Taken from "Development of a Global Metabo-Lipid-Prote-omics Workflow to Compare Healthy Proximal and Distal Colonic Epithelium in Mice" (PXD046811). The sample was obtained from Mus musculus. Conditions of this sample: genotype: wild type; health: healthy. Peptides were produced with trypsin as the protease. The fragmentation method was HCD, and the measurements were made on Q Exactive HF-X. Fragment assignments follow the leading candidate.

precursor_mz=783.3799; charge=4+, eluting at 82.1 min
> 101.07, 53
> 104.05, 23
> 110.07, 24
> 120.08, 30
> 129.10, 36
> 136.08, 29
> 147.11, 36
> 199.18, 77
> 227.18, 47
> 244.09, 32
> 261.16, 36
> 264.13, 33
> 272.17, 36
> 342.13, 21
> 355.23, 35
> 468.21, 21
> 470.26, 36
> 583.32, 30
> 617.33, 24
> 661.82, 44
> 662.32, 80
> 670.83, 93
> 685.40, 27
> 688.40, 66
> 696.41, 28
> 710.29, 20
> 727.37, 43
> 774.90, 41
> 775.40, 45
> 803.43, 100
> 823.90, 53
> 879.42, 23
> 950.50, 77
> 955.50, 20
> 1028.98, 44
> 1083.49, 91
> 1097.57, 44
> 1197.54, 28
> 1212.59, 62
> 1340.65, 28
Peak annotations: 101.07 = imm. Q; 104.05 = imm. M; 110.07 = imm. H; 129.10 = y(1)-H2O+; 136.08 = imm. Y; 147.11 = y(1)+; 583.32 = y(5)+; 696.41 = y(6)+; 823.90 = b(13)++; 955.50 = y(8)+; 1028.98 = b(17)-H2O++
Candidates:
1) YYQHLYSIHLAEQPEDSTMQLADHIK: 60%
Neutral mass: 3129.490 Da
Apparently also in the isolation window: LLQDFFNGKELNK (2+, m/z 783.42): 227.18 = b(2)+; 261.16 = y(2)+; 355.23 = b(3)+; 470.26 = b(4)+; 617.33 = b(5)+; 688.40 = y(6)+